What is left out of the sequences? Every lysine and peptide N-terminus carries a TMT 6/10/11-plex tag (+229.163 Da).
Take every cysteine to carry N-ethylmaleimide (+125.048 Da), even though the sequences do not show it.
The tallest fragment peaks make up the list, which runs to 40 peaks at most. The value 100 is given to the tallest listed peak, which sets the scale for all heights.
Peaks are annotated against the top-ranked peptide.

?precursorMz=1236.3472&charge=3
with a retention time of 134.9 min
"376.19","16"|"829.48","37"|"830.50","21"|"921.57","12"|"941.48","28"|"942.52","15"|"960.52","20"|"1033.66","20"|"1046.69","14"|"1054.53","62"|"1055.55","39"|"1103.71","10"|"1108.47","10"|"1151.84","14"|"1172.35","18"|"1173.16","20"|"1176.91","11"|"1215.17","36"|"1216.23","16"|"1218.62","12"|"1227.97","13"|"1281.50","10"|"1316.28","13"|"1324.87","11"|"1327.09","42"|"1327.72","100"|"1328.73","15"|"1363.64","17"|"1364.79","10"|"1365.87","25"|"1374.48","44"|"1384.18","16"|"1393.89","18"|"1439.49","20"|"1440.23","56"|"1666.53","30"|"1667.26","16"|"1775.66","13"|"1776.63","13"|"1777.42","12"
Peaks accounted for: {"1054.53": "b7", "1440.23": "b20++", "1374.48": "b19++", "1327.09": "y19++", "1055.55": "b7 13C", "829.48": "y6", "1666.53": "b25++", "941.48": "b6", "830.50": "y6 13C", "960.52": "y7", "1172.35": "y16++", "1363.64": "b10", "1384.18": "y20++", "376.19": "y1", "1046.69": "b14++", "1324.87": "b18++", "1108.47": "y15++", "1364.79": "b10 13C", "1281.50": "b17++"}
Suggested sequence: LQNVEQLPPDEIKELCQSVMPAGIDK [90%]
Mods: only the fixed ones
Intensity explained: 54%
Bond coverage: 10 of 25
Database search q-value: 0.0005
Source protein: MKIAA0225 protein (Nup205, Q6ZQG1)
Location: 1900-1925
Precursor neutral mass: 3706.020 Da
Order not fixed by the main ion series: L1-Q6, P8-D10, I12-E14, L15-Q17, P21-D25

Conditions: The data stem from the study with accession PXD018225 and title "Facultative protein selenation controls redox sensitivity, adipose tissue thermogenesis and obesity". The sample comes from Mus musculus. Tissue homogenized with TCEP and iodoacetamide or NEM alkylation, LysC/trypsin digestion, C18 SPE; nanoLC C18 180 min gradient, data-dependent MS/MS on Orbitrap (Fusion/Velos), some experiments with TMT SPS-MS3 quantitation. For digestion, trypsin was used. Note that the data were acquired on LTQ Orbitrap Velos with CID fragmentation. Fragments were measured at unit resolution, so match them within 0.5 m/z.